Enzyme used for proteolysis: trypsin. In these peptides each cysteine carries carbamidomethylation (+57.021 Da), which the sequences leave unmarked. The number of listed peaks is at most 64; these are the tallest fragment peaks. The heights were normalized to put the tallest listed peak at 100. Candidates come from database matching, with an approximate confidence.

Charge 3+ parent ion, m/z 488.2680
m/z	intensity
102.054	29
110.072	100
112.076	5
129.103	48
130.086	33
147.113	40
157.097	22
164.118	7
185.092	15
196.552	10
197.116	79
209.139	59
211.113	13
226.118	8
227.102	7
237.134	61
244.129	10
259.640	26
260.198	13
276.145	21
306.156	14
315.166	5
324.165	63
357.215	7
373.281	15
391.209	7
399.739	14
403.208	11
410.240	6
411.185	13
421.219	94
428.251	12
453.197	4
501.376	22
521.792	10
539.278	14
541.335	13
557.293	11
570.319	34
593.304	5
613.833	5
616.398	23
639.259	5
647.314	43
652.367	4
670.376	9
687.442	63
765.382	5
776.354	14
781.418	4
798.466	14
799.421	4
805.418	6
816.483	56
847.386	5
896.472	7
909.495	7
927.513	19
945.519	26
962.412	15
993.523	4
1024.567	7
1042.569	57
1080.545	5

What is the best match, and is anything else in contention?
  HVSPPEEADKLLK | 99%

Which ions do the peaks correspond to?
E immonium 102.05 | H immonium 110.07 | y1-H2O 129.10 | y1-NH3 130.09 | y1 147.11 | internal SP-CO 157.10 | internal SP 185.09 | a2 209.14 | b4(2+) 211.11 | internal PE 227.10 | b2 237.13 | internal DK 244.13 | b5(2+) 259.64 | y2 260.20 | b3-H2O 306.16 | internal ADK 315.17 | b3 324.17 | internal DKL 357.22 | y3 373.28 | y7-H2O(2+) 399.74 | b4-H2O 403.21 | internal SPPE 411.19 | b4 421.22 | internal ADKL 428.25 | internal PPEE 453.20 | y4 501.38 | y9(2+) 521.79 | y10(2+) 570.32 | b11-H2O(2+) 593.30 | y11(2+) 613.83 | y5 616.40 | internal PPEEAD 639.26 | b6 647.31 | y6 687.44 | b7 776.35 | y7-H2O 798.47 | y7 816.48 | b8 847.39 | y8-H2O 927.51 | y8 945.52 | b9 962.41 | y9-H2O 1024.57 | y9 1042.57